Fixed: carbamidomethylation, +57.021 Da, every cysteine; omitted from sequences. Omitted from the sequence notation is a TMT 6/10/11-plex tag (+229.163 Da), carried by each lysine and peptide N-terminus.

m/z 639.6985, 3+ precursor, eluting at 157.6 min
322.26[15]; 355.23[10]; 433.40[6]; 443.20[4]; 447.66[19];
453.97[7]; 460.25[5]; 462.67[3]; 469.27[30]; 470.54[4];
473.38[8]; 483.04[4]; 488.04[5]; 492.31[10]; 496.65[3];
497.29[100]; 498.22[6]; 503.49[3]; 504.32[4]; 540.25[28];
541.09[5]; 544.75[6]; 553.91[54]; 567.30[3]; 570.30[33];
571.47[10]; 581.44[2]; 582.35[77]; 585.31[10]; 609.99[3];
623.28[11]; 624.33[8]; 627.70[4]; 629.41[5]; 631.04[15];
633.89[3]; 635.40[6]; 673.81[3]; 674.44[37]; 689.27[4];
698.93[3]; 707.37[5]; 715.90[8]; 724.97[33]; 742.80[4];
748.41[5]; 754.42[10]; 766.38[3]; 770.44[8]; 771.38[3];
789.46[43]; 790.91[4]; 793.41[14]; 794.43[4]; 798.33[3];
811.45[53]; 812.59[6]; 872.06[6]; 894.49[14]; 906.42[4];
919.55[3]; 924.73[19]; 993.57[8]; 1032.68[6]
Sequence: NPVPEQVLGLATFFR [99%]
Formula: C87[13C]4H142N21[15N]O23
Calculated monoisotopic mass: 1916.0723 Da
Precursor error: +0.7 ppm
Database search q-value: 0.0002
From protein: NAD-dependent epimerase/dehydratase family protein (PAPYR_2414, A0ABQ8USP5)
Taxon: Paratrimastix pyriformis
Precursor neutral mass: 1916.074 Da
Order taken from the database: N1-V3, P4-E5, L10-A11
Interpreted peaks:
497.29,b7++
582.35,b9++
553.91,b8++
811.45,y7
789.46,b13-H2O++
674.44,b11++
570.30,y4
724.97,b12++
469.27,y3
540.25,b3
322.26,y2
894.49,b6
793.41,y7-H2O
623.28,y5-H2O
571.47,y4 iso1
754.42,y6
715.90,b12-H2O++
993.57,b7
872.06,b14++
812.59,y7 iso1
541.09,b3 iso1
748.41,b5-H2O
766.38,b5

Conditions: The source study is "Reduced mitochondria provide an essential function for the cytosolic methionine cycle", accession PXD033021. The sample analysed here came from Paratrimastix pyriformis. The peptides come from proteins digested with trypsin. Recorded with CID fragmentation (instrument: Orbitrap Fusion). Expect fragment mass errors of up to 0.5 m/z.